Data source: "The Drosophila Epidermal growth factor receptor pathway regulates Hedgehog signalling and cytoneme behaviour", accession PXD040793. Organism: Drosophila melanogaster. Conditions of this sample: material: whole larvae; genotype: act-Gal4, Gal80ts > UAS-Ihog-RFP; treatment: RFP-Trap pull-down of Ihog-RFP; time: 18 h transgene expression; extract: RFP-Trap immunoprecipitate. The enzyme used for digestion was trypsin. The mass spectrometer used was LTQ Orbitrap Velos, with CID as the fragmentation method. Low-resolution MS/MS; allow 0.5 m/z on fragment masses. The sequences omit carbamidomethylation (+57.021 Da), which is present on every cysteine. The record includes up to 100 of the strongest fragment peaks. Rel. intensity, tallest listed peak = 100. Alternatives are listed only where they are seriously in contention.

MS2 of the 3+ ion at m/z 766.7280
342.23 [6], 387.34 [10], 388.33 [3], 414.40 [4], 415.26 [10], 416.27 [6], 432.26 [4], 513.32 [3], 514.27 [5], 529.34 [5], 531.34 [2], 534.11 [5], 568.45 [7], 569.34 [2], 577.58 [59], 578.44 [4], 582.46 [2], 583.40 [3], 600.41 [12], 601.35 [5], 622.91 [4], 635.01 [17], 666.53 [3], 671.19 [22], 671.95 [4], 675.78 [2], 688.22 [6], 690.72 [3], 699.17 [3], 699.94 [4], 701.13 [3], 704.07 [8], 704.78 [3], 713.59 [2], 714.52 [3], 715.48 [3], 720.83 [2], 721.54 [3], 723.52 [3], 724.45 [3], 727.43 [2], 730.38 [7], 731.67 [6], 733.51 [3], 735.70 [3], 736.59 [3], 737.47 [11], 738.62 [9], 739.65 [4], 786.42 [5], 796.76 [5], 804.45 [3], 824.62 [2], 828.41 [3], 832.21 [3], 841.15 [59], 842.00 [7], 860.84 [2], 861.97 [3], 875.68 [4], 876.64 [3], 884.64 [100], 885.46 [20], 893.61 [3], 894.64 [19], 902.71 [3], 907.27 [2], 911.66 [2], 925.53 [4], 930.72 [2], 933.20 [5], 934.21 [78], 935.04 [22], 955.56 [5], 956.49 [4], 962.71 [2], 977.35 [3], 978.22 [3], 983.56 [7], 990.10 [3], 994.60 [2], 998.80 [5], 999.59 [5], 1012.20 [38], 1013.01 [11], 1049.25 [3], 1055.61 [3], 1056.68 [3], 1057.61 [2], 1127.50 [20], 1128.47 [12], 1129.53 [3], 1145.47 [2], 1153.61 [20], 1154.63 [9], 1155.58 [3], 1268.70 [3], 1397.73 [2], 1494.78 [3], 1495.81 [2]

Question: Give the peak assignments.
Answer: 529.34 = y4 | 600.41 = y5 +A | 737.47 = y6 +H | 955.56 = y8 +AF | 1153.61 = y10 +PT | 577.58 = y10^2+ | 1268.70 = y11 +D | 635.01 = y11^2+ | 1397.73 = y12 +E | 1494.78 = y13 +P | 841.15 = y14^2+ +W | 934.21 = y16^2+ +VS | 983.56 = y17^2+ +V | 1012.20 = y18^2+ +G | 432.26 = b4 | 531.34 = b5 +V | 804.45 = b7 +SW | 1145.47 = b10 +PED | 415.26 = b4-NH3 | 513.32 = b5-H2O | 786.42 = b7-H2O | 1127.50 = b10-H2O | 884.64 = y7 or y15^2+ | 1128.47 = b10-H2O M+1 | 1154.63 = y10 M+1 | 1495.81 = y13 M+1

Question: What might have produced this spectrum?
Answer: QFGVVSWPEDPTAFHALIQR, probability 0.99

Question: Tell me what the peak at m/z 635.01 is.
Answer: Assignment for m/z 635.01: y11^2+, i.e. the last 11 residues (DPTAFHALIQR), charge 2+.

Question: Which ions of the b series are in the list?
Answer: b4, b5, b7 and b10.